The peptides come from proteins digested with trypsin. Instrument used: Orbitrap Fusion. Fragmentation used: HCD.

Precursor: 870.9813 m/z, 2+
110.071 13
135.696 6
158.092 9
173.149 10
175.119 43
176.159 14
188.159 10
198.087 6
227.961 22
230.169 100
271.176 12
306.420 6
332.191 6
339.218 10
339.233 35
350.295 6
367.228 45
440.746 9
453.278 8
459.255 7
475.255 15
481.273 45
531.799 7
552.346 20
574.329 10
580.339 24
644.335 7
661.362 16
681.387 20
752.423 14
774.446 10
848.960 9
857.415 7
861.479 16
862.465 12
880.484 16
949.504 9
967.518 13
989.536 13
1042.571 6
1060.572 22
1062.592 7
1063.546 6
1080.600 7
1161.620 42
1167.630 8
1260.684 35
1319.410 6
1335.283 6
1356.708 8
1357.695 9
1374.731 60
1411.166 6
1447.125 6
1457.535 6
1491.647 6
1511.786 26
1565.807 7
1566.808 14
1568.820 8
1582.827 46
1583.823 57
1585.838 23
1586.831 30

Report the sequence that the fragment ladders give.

Charge 2+ and m/z 870.9813 put the neutral mass of the precursor at 1739.948 Da.

From a start of water plus a proton (19.018), the y ions read from the C-terminal end:
y1 175.119: +156.101 = R
y ion 574.329: +399.210 = unidentified residues
y ion 661.362: +87.033 = S
y ion 774.446: +113.084 = L/I
y ion 861.479: +87.033 = S
y ion 989.536: +128.057 = Q
y ion 1060.572: +71.036 = A
y ion 1161.620: +101.048 = T
y ion 1260.684: +99.064 = V
y ion 1374.731: +114.047 = N
From the last y ion to the intact peptide (MH+): 366.22 = H with the terminal +229.16

b ladder, read from the N-terminal end, beginning with a proton (1.007):
b1 367.228: +366.221 = H with the terminal +229.16
b2 481.273: +114.045 = N
b3 580.339: +99.066 = V
b4 681.387: +101.048 = T
b5 752.423: +71.036 = A
b6 880.484: +128.061 = Q
b7 967.518: +87.034 = S
b8 1080.600: +113.082 = L/I
b9 1167.630: +87.030 = S

Together the steps give [TMT6plex]-HNVTAQSLS{399.210}R, with each open stretch written as its mass. Mass does not tell L from I, so L stands for either.

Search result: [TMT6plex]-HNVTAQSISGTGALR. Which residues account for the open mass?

Gap 399.210 -> GTGAL (399.212)
Whole peptide: calculated 1739.948 Da, measured 1739.948.

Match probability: 0.99
Peak assignments: {"Imm-H": 110.071, "y1-NH3": 158.092, "y1": 175.119, "cleaved tag": 230.169, "y2-NH3": 271.176, "a1": 339.233, "b1": 367.228, "a2": 453.278, "b7-H2O++": 475.255, "b2": 481.273, "b8-H2O++": 531.799, "a3": 552.346, "y6": 574.329, "b3": 580.339, "y7-NH3": 644.335, "y7": 661.362, "b4": 681.387, "b5": 752.423, "y8": 774.446, "y9": 861.479, "precursor-NH3++": 862.465, "b6": 880.484, "b7-H2O": 949.504, "b7": 967.518, "y10": 989.536, "y11-H2O": 1042.571, "y11": 1060.572, "b8-H2O": 1062.592, "b8": 1080.600, "y12": 1161.620, "b9": 1167.630, "y13": 1260.684, "y14-NH3": 1357.695, "y14": 1374.731}